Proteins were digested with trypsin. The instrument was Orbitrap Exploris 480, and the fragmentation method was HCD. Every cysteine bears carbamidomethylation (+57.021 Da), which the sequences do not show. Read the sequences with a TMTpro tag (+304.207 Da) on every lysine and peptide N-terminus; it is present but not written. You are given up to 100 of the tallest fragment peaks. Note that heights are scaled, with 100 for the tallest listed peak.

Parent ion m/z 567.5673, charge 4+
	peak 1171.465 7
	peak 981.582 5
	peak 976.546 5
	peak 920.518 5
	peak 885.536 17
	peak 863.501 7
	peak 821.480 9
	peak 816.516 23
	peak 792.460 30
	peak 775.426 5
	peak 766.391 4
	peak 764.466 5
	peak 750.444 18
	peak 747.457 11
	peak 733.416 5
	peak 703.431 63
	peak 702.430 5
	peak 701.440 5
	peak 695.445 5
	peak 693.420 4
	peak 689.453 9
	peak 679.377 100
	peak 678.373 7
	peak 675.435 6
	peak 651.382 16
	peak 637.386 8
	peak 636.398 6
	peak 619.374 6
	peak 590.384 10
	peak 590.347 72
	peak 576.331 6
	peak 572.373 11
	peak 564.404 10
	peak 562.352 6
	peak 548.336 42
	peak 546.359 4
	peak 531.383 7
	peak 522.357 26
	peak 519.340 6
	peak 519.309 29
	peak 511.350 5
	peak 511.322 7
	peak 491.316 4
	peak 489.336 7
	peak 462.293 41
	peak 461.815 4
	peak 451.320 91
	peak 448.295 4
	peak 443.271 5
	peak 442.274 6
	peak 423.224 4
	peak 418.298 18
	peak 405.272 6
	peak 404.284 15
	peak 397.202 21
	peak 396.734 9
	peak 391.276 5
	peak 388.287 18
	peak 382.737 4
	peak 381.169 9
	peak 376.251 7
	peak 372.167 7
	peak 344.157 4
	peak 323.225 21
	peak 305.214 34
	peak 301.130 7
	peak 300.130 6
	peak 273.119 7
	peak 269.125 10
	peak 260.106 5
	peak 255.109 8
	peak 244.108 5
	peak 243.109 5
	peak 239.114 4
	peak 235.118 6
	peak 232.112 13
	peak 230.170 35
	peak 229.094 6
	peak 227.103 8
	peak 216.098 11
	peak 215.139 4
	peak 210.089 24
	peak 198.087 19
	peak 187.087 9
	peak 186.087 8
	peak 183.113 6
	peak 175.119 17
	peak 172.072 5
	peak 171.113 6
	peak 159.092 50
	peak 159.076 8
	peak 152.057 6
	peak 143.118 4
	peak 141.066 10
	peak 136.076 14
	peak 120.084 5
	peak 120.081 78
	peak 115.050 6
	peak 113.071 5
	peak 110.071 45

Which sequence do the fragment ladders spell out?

Since the precursor at m/z 567.5673 has charge 4+, its neutral mass is 2266.240 Da.

With water plus a proton (19.018) as the starting point, the y ladder from the C-terminus reads:
y1 451.320: +432.302 = K(+304.21)
y2 522.357: +71.037 = A
y3 636.398: +114.041 = N
y4 693.420: +57.022 = G
y5 750.444: +57.024 = G
y6 821.480: +71.036 = A
End of the y ladder to MH+: 1445.77 = residues not identified by this step

b fragments, read from the N-terminus, starting with one proton (1.007):
b1 404.284: +403.277 = V with the terminal +304.21
b2 519.309: +115.025 = D
b3 590.347: +71.038 = A
b4 703.431: +113.084 = L/I
b5 816.516: +113.085 = L/I
b6 976.546: +160.030 = C(+57.02)

Joining the ladders at b 976.546 and y 821.480: 470.23 = residues not identified by this step

Reading, N- to C-terminus: VDALLC[gap 470.23]AGGNAK (unresolved stretches are given as masses). L stands for leucine or isoleucine, which have the same mass.

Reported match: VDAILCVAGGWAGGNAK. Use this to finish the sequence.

The gap of 470.23 is VAGGW, calculated 470.228.
Peptide mass: 2266.239 Da (calculated).

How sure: very high
Ion assignments: 159.09 imm(W); 186.09 int AGG; 229.09 int GGN; 243.11 int GNA; 300.13 int AGGN; 301.13 int GGW; 305.21 tag ion; 372.17 int AGGW; 404.28 b1; 451.32 y1; 491.32 a2; 519.31 b2; 522.36 y2; 562.35 a3; 590.35 b3; 619.37 y3-NH3; 636.40 y3; 675.44 a4; 693.42 y4; 703.43 b4; 733.42 y5-NH3; 750.44 y5; 816.52 b5; 821.48 y6; 976.55 b6